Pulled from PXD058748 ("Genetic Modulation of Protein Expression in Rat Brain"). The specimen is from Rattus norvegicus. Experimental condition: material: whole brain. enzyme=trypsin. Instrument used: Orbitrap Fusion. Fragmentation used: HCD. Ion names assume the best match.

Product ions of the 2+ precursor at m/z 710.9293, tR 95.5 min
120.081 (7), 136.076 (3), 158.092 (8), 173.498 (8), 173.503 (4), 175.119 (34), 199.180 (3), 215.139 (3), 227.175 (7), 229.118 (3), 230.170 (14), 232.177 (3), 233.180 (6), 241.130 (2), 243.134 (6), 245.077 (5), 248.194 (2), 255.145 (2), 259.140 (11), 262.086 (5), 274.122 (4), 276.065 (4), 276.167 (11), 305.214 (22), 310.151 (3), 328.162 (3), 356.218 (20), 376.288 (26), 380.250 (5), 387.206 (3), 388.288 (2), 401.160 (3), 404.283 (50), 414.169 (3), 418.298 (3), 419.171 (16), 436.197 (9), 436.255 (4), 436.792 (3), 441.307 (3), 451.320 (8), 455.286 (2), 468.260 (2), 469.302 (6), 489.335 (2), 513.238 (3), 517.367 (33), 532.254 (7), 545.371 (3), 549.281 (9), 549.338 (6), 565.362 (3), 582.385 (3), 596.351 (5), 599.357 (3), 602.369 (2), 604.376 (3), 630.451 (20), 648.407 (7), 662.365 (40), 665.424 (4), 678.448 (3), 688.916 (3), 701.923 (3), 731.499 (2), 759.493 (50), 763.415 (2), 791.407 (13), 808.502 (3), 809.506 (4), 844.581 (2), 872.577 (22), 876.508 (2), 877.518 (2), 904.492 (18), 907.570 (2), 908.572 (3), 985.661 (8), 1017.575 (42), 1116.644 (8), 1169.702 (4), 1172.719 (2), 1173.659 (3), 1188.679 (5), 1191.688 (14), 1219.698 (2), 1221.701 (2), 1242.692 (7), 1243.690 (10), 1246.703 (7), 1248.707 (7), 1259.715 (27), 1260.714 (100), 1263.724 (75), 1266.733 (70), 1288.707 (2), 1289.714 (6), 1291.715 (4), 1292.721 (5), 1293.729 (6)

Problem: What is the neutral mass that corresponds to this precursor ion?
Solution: Subtract 1.00728 from the m/z and multiply the result by 2: 1419.844 Da.

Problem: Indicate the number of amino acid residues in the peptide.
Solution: 9 residues long.

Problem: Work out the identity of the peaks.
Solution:
175.119: y(1)
276.167: y(2)
436.197: y(3)
549.281: y(4)
662.365: y(5)
791.407: y(6)
904.492: y(7)
1017.575: y(8)
404.283: b(1)
517.367: b(2)
630.451: b(3)
759.493: b(4)
872.577: b(5)
985.661: b(6)
158.092: y(1)-NH3
259.140: y(2)-NH3
419.171: y(3)-NH3
532.254: y(4)-NH3
387.206: y(6)-H2O²⁺
376.288: a(1)
731.499: a(4)
844.581: a(5)
701.923: precursor-H2O²⁺
199.180: LI-CO internal
215.139: IE-CO internal
227.175: LI internal
243.134: IE internal
262.086: C[Carbamidomethyl]T internal
274.122: LC[Carbamidomethyl] internal
356.218: LIE internal
469.302: LIEI internal
305.214: cleaved tag

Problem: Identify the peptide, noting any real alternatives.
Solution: [TMTpro]-VLIEILC[Carbamidomethyl]TR [firm, 99%]

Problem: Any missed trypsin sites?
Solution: Missed sites: 0.

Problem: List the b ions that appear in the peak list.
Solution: b1, b2, b3, b4, b5 and b6.

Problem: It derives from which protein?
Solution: Annexin (Anxa7, F7F6D1), residues 288 to 296.

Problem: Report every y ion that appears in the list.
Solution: y1, y2, y3, y4, y5, y6, y7 and y8.